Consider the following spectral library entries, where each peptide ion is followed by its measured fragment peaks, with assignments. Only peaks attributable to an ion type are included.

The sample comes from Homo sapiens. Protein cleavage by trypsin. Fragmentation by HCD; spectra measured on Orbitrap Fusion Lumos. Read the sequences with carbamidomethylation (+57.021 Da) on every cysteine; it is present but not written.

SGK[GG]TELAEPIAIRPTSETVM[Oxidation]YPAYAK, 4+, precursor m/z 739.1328
183.149 17 int(PI-CO)
211.145 11 int(PI)
218.148 11 y2
231.097 19 int(TE)
381.215 14 y3
387.204 26 b3
479.741 10 y8++
488.244 11 b4
549.305 60 y5
589.296 29 a5
599.279 13 b5-H2O
617.295 65 b5
675.357 9 y18+++
712.366 40 y6
730.375 43 b6
801.409 32 b7
859.401 48 y7
871.935 19 y15++
875.461 17 y16-CH4SO++
907.464 63 y16++
912.455 18 b8-H2O
930.453 52 b8
958.469 37 y8
964.002 26 y17++
980.528 30 y18-CH4SO++
989.515 13 b18-H2O++
990.011 21 b18-NH3++
998.514 19 b18++
1004.036 14 y18-NH3++
1012.529 100 y18++
1068.533 14 y19-NH3++
Confidence: confident